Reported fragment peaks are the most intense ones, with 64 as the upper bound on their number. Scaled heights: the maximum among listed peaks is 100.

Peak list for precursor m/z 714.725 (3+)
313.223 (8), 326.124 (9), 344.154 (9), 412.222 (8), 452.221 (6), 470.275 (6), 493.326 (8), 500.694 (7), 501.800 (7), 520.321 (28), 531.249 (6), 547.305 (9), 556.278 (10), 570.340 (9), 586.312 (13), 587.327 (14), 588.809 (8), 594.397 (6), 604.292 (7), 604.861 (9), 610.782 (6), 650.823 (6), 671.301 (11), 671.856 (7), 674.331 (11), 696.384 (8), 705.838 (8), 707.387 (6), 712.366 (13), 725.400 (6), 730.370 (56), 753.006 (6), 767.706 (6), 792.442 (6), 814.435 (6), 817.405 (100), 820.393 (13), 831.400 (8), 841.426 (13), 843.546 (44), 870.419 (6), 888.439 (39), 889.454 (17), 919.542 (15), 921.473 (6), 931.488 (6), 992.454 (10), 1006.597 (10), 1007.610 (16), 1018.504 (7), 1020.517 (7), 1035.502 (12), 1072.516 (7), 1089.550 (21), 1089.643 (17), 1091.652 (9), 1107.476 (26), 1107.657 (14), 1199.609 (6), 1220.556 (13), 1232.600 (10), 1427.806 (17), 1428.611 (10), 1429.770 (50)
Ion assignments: 520.321 [b5], 586.312 [y5], 712.366 [y7-H2O], 730.370 [y7], 817.405 [y8], 843.546 [b8], 870.419 [y9-H2O], 888.439 [y9], 1006.597 [b9], 1018.504 [y10-NH3], 1035.502 [y10], 1089.643 [b10-H2O], 1107.657 [b10]
Top candidate: AVVLHPLLYTFASGSPDNIK
ID confidence: 90%
Formula: C100H156N24O28; Calculated monoisotopic mass: 2141.1521 Da; Share of listed intensity explained: 41%; Backbone bonds with an ion: 8 of 19; Protein: Pleiotropic regulator 1 (Plrg1, Q922V4); Organism: Mus musculus

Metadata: Species sampled: Mus musculus. Sample conditions: material: sperm from caudal epididymis; time: 8 weeks old; multiplexed genotypes: Tmem232 knockout and wild type. Digestion was done with trypsin. For these measurements the instrument was timsTOF Pro. These are deconvoluted peaks, so an ion of higher charge, the precursor included, can appear at its 1+ m/z.